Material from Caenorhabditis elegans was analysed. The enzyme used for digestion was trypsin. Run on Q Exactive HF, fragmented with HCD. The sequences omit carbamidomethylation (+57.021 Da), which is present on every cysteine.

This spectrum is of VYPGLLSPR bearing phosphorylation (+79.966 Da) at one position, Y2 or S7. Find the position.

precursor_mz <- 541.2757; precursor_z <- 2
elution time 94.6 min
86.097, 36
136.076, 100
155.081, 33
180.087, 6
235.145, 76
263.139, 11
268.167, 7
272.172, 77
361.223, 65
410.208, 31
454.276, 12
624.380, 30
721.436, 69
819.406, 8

What is seen for b2 at 263.139, y7^2 at 410.208 and y7 at 819.406 fits S7 and does not fit Y2. It sits on S7: VYPGLLS(+79.97)PR.

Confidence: firm, 99%
Explained peaks:
- 272.17: y2
- 819.41: y7
- 410.21: y7^2
- 263.14: b2
- 454.28: y4-H3PO4
- 624.38: y6-H3PO4
- 721.44: y7-H3PO4
- 361.22: y7-H3PO4^2
- 235.15: a2
- 155.08: int(PG)
- 268.17: int(PGL)
- 86.10: imm. L/I
- 136.08: imm. Y